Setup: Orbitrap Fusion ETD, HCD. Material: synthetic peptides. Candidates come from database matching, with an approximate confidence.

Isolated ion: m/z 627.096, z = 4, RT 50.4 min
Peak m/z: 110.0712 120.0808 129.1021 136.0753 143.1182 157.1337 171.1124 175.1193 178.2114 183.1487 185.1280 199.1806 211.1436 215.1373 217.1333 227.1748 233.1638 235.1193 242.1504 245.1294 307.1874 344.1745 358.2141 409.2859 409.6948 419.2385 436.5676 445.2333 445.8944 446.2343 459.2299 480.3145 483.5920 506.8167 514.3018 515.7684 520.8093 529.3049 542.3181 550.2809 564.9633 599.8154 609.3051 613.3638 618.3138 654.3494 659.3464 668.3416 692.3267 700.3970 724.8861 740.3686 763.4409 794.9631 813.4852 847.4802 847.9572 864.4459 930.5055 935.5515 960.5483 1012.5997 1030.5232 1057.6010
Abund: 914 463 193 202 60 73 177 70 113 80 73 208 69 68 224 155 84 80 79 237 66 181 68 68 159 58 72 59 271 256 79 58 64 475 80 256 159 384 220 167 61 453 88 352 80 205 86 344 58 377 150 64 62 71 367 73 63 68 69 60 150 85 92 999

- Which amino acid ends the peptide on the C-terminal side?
  Arginine, written R.

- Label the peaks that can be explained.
    175.12 y1+
  613.36 y5+
  307.19 y5++
  700.40 y6+
  813.49 y7+
  960.55 y8+
  1057.60 y9+
  529.30 y9++
  794.96 y14++
  235.12 b2+
  550.28 b5+
  344.17 b6++
  409.69 b7++
  459.23 b8++
  1030.52 b9+
  515.77 b9++
  599.82 b11++
  668.34 b12++
  445.89 b12+++
  724.89 b13++
  483.59 b13+++
  564.96 b15+++
  659.35 b12-H2O++
  157.13 internal AL-CO
  183.15 internal LP-CO
  185.13 internal AL
  211.14 internal LP
  217.13 internal PF-CO
  245.13 internal PF
  358.21 internal LPF
  419.24 internal LPAH
  110.07 imm. H
  120.08 imm. F
  446.23 b12+++ iso1

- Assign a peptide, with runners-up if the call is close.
  HPMALHMVLPAHLPFLSPEVLR
Assignment confidence: high
Other candidates: none

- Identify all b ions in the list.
  b2, b5, b6, b7, b8, b9, b11, b12, b13 and b15.

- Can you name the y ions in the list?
  y1, y5, y6, y7, y8, y9 and y14.

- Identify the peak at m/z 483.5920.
  The ion b13+++ gives the peak at m/z 483.5920; it corresponds to the first 13 residues (HPMALHMVLPAHL), charge 3+.